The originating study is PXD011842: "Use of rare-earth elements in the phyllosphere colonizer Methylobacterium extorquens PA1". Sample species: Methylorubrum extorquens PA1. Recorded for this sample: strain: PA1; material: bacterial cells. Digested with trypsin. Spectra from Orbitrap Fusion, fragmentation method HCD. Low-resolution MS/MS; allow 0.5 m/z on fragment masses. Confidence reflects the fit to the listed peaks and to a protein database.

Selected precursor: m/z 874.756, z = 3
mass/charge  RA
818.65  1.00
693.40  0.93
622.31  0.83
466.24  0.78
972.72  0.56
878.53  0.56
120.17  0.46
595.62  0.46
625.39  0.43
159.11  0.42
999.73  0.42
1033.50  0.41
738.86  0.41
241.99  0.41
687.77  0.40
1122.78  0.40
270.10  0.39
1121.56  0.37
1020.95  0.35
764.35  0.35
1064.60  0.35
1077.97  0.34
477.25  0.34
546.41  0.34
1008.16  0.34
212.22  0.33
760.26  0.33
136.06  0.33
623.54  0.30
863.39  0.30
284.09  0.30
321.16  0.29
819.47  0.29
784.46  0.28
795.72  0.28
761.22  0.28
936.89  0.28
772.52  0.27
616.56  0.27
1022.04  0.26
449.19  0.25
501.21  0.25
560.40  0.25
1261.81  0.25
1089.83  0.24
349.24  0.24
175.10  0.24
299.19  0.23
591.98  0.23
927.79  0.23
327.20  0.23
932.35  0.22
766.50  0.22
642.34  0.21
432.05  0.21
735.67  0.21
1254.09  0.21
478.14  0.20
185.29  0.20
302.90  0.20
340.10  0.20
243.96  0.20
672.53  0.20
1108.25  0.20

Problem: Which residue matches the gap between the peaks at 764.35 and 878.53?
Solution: Observed difference: 114.18. Matching residue: asparagine (N). Residue mass: 114.04.

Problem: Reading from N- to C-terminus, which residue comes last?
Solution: Residue: arginine (R).

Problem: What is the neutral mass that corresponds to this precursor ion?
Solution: The m/z less the proton mass (1.00728), all multiplied by 3, is 2621.246 Da.

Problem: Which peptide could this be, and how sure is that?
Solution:
* GAGYQPGEPNFAAIQGWNAAGVYQR (prob. 99%)

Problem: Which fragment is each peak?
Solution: [(120.17, "F immonium"), (136.06, "Y immonium"), (159.11, "W immonium"), (175.10, "y1"), (321.16, "a4"), (349.24, "b4"), (449.19, "y3-NH3 or a5"), (466.24, "y3"), (477.25, "b5"), (595.62, "b12²⁺"), (622.31, "y5"), (625.39, "y11²⁺"), (687.77, "b14²⁺"), (693.40, "y6"), (760.26, "b8"), (764.35, "y7"), (878.53, "y8"), (932.35, "y17²⁺"), (1064.60, "y9"), (1121.56, "y10")]

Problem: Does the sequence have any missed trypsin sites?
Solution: Zero.

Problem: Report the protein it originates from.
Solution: Putative lytic murein transglycosylase (TK0001_5122, A0A2N9AWJ9), residues 229 to 253 (other genes whose proteins hold it: 2).

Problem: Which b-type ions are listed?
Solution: b4, b5, b8, b12 and b14.